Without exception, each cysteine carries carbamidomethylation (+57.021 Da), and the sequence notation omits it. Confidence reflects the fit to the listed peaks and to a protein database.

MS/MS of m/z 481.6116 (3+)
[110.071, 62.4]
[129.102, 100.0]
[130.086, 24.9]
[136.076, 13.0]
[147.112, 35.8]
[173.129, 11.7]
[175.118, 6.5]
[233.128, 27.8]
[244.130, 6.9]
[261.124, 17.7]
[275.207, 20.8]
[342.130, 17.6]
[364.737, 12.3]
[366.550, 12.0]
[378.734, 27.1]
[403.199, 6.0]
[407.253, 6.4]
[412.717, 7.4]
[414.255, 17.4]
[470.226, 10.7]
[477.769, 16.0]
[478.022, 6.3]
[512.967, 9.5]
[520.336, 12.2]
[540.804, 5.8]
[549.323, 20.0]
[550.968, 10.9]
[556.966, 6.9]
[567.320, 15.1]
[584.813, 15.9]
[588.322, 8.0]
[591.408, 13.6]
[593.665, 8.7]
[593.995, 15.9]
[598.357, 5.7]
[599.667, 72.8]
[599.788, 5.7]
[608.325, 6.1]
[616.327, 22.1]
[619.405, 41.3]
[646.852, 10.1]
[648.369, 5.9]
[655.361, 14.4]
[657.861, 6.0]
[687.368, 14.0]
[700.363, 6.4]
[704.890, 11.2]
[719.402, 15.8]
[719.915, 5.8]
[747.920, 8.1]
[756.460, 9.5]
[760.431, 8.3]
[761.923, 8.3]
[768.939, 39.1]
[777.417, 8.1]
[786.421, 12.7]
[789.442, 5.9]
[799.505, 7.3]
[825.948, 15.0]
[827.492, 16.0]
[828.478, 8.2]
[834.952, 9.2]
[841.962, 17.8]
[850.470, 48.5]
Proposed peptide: RHLLVHAPEDKK - 99%
Elemental formula: C64H107N21O17
Theoretical neutral mass: 1441.8154 Da
Mass error: -1.7 ppm
Intensity explained: 45%
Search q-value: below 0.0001
From protein: ATP-citrate synthase (Acly, Q91V92)
Location: 167-178
Observed mass: 1441.813 Da
Assigned peaks: 110.071 (imm(H)) | 129.102 (y1-H2O) | 130.086 (y1-NH3) | 147.112 (y1) | 275.207 (y2) | 342.130 (int(PED)) | 378.734 (b6++) | 407.253 (b3) | 412.717 (y7++) | 414.255 (b7++) | 470.226 (int(PEDK)) | 520.336 (b4) | 584.813 (b10++) | 591.408 (a5) | 616.327 (y5) | 619.405 (b5) | 687.368 (y6) | 756.460 (b6) | 799.505 (a7) | 827.492 (b7)

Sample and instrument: Species in the dataset: Homo sapiens and Mus musculus. Recorded for this sample: strain: C57BL/6; material: cerebellum; genotype: Sacs knockout; extract: whole tissue lysate (8 M urea); method: Orbitrap Exploris 480. Protease used: trypsin. Fragmentation method: HCD.